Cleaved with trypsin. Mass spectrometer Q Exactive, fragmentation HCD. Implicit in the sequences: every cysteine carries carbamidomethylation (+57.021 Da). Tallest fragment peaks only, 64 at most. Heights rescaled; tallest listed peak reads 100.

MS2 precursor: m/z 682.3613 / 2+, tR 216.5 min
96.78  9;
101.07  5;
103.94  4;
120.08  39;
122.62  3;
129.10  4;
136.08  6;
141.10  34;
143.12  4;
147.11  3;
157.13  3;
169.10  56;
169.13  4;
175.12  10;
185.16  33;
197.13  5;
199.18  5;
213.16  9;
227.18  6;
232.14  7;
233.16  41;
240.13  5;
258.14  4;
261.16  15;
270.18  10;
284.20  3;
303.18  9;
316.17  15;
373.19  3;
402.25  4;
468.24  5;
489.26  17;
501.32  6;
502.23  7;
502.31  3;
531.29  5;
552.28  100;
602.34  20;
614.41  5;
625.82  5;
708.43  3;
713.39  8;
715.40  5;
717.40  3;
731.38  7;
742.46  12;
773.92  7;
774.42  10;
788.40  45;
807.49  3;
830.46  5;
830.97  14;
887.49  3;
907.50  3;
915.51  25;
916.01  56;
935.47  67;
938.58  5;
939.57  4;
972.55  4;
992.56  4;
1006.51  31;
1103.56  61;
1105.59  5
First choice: LFPAFGELWAGR
Probability correct: 99%
Mods: none; Elemental formula: C67H94N16O15; Error: -0.3 ppm; Order not shown by the fragments: none
Marked peaks: 552.28 (y10++), 935.47 (y8+), 1103.56 (y10+), 169.10 (int. PA), 788.40 (y7+), 233.16 (a2+), 120.08 (Imm-F), 141.10 (int. PA-CO), 1006.51 (y9+), 602.34 (y5+), 489.26 (y4+), 316.17 (int. FPA), 261.16 (b2+), 175.12 (y1+), 303.18 (y3+), 232.14 (y2+), 502.23 (int. PAFGE), 731.38 (y6+), 468.24 (y8++), 625.82 (y11++), 373.19 (int. PAFG)